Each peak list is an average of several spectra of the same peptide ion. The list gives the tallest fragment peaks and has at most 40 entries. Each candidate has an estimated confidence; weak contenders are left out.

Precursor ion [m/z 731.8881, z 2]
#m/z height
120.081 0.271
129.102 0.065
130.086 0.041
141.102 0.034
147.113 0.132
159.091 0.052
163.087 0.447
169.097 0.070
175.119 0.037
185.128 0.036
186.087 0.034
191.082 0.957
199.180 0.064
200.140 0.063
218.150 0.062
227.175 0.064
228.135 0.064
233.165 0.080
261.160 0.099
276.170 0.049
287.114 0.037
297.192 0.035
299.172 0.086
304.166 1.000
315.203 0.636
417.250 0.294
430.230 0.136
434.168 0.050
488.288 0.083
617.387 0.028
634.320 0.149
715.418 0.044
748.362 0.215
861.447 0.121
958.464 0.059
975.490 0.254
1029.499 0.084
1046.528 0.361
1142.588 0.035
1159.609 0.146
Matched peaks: 147.113 (y1) | 218.150 (y2) | 315.203 (y3) | 430.230 (y4) | 634.320 (y6) | 748.362 (y7) | 861.447 (y8) | 975.490 (y9) | 1046.528 (y10) | 1159.609 (y11) | 191.082 (b1) | 304.166 (b2) | 417.250 (b3) | 488.288 (b4) | 715.418 (b6) | 129.102 (y1-H2O) | 130.086 (y1-NH3) | 200.140 (y2-H2O) | 297.192 (y3-H2O) | 958.464 (y9-NH3) | 1029.499 (y10-NH3) | 1142.588 (y11-NH3) | 163.087 (a1) | 276.170 (a2) | 141.102 (internal PA-CO) | 169.097 (internal PA) | 185.128 (internal LA) | 186.087 (internal AN) | 199.180 (internal LL-CO) | 227.175 (internal LL) | 228.135 (internal NL) | 299.172 (internal LAN) | 434.168 (internal NGFD) | 120.081 (F immonium)
Peptide call: [+43.0058]-FLLANLNGFDPAK 0.99
Formula: C68H103N17O19; Calculated monoisotopic mass: 1461.7616 Da; Bond coverage: 11 of 12; Stretches of unproven order: G8-F9

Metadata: Sampled organism(s): Escherichia coli. The fragments were produced by HCD.